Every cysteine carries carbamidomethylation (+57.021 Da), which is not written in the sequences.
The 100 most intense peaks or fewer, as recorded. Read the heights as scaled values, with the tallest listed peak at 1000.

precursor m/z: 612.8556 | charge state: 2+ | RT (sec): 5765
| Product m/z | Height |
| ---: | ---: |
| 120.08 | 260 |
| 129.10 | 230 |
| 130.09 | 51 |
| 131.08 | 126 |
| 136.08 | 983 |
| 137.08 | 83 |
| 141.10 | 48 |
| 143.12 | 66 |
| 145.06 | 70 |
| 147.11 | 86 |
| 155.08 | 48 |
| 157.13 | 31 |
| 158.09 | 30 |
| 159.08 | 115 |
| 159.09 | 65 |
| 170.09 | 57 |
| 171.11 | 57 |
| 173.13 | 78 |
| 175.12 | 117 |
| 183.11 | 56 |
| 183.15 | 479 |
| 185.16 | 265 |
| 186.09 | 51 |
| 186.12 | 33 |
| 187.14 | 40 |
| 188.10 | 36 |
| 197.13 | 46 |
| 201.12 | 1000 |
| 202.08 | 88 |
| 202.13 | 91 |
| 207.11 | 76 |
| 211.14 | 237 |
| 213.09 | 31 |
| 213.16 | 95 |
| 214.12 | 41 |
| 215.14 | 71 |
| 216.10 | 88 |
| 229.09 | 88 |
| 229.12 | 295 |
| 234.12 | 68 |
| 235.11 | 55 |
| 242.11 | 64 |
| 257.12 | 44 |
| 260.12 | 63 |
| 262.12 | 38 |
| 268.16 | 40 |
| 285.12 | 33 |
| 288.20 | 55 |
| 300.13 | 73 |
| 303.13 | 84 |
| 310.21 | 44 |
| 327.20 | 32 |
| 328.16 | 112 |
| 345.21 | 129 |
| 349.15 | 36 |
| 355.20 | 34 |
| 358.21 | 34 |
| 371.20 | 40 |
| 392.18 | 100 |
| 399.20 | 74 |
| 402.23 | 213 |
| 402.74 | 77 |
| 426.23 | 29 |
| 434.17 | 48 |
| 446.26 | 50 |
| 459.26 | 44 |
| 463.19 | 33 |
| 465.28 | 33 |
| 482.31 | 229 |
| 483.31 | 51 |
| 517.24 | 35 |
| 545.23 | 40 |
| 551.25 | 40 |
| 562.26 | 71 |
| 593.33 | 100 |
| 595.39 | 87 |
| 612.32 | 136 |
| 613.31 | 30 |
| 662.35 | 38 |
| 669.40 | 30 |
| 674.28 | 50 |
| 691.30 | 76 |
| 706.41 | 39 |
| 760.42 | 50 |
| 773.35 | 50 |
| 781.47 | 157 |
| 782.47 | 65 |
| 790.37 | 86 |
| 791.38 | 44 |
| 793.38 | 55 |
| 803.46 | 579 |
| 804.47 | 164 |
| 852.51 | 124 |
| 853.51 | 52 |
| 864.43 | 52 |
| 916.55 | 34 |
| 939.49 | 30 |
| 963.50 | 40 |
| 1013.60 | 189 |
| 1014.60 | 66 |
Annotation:
ion	m/z
a2	131.08
y1-NH3	158.09
b2	159.08
Imm-W	159.09
y1	175.12
b3-H2O	242.11
b3	260.12
y2	288.20
b4-H2O	355.20
b5-H2O	426.23
y4-NH3	465.28
y4	482.31
y4 13C	483.31
y5	595.39
y6	781.47
y6 13C	782.47
y7	852.51
y7 13C	853.51
Rank 1: SATLAWLPPLR - 0.90
Mods: none
Monoisotopic mass: 1223.7026 Da
From protein: Titin (Ttn, A2ASS6)
Protein positions: 20603-20613
Neutral mass: 1223.697 Da
Termini: one end was not made by the enzyme
Residues whose order the peaks leave open: S1-A2

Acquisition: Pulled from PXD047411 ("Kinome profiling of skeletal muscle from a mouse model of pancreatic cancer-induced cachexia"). The material is from Mus musculus. Conditions of this sample: strain: C57BL/6J; material: quadriceps muscle; extract: multiplexed kinase inhibitor bead enrichment. Proteins were cut into peptides with trypsin. The mass spectrometer used was Q Exactive HF, with HCD as the fragmentation method.